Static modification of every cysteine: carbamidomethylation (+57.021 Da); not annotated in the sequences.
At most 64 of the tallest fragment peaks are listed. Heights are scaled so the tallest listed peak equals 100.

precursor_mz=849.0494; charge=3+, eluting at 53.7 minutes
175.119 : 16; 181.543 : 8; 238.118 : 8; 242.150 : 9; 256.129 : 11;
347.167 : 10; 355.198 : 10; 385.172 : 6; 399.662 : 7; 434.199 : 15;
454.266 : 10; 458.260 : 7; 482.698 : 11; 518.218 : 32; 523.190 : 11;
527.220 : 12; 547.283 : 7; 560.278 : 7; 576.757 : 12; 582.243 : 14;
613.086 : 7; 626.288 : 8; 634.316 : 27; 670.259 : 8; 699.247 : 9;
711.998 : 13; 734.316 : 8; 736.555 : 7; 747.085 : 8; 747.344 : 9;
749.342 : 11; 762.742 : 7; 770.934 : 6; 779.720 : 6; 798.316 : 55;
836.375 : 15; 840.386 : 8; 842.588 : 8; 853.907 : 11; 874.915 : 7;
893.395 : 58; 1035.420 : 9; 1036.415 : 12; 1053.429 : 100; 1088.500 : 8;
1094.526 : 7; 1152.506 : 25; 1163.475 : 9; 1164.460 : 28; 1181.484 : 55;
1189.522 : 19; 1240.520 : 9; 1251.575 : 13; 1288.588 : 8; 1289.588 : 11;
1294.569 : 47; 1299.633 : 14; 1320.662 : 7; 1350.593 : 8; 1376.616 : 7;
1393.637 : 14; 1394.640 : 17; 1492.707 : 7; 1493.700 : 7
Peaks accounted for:
175.119 → y1 +R
347.167 → y3 +GD
434.199 → y4 +S
547.283 → y5 +L
634.316 → y6 +S
749.342 → y7 +D
836.375 → y8 +S
893.395 → y9 +G
527.220 → y10^2+ +C
1181.484 → y11 +Q
1294.569 → y12 +L
1393.637 → y13 +V
523.190 → b4
670.259 → b5 +F
798.316 → b6 +Q
1053.429 → b9 +PSA
1152.506 → b10 +V
1251.575 → b11 +V
1492.707 → b13 +LQ
1163.475 → y11-H2O
1164.460 → y11-NH3
582.243 → y11-H2O^2+
1376.616 → y13-NH3
734.316 → b6-CH4SO
1035.420 → b9-H2O
1036.415 → b9-NH3
238.118 → internal PSA-H2O
242.150 → internal LQ
256.129 → internal PSA
355.198 → internal PSAV
454.266 → internal PSAVV
1394.640 → y13 isotope
1493.700 → b13 isotope
First choice: VM[Oxidation]EM[Oxidation]FQPSAVVLQCGSDSLSGDR
Estimated confidence: 99%
Molecular formula: C104H169N29O39S3; Monoisotopic mass: 2544.1295 Da; Matched intensity: 69%; Backbone bonds with an ion: 16 of 22; Protein: Histone deacetylase 1 (HDAC1, Q13547); Residues: 248-270; Precursor neutral mass: 2544.126 Da

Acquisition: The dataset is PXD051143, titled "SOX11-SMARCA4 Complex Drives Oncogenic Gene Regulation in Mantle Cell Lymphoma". The sample material stems from Homo sapiens. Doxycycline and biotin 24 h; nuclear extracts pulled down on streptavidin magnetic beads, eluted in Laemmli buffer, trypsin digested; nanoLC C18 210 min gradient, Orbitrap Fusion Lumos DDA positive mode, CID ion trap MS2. Sample conditions: strain: JVM2; material: nuclear protein extract; genotype: BioID2-SOX11 fusion; treatment: doxycycline 0.1 ug/mL and biotin 50 uM; time: 24 h; extract: streptavidin pull-down of biotinylated proteins. Digestion enzyme: trypsin. Recorded with HCD fragmentation (instrument: Orbitrap Fusion Lumos).